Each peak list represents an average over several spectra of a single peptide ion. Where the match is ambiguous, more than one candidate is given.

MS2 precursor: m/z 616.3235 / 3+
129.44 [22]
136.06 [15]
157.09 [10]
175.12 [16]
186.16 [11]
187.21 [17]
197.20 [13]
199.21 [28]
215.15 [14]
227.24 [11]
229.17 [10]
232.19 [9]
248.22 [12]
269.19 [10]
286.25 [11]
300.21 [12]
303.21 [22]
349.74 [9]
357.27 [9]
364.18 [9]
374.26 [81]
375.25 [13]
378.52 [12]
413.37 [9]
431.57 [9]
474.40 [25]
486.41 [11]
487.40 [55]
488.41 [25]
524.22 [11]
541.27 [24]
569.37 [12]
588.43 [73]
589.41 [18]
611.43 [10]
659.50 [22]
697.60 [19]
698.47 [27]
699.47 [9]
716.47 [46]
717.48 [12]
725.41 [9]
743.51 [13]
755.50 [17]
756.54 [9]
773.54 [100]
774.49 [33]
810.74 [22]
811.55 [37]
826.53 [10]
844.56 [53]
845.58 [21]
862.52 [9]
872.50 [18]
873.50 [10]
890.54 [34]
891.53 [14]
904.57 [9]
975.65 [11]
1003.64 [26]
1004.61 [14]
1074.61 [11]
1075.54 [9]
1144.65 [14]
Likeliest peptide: GVFQHSSFLAGGATIAAGR (99%)
Bonds covered: 13 of 18
Ions assigned: {"y1": 175.12, "y2": 232.19, "y3": 303.21, "y4": 374.26, "y5": 487.40, "y6": 588.43, "y7": 659.50, "y8": 716.47, "y9": 773.54, "y10": 844.56, "b5": 569.37, "b7": 743.51, "b8": 890.54, "b9": 1003.64, "b10": 1074.61, "y4-17": 357.27, "y8-18": 698.47, "b7-18": 725.41, "b8-18": 872.50, "a8": 862.52, "b3-18 or y3-17": 286.25, "y4 iso1": 375.25, "y6 iso1": 589.41, "y8 iso1": 717.48, "y9 iso1": 774.49, "y10 iso1": 845.58, "b8 iso1": 891.53, "b9 iso1": 1004.61, "b10 iso1": 1075.54}

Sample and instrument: Sample origin: Zea mays. Fragmentation by HCD. Fragments were measured at unit resolution, so match them within 0.5 m/z.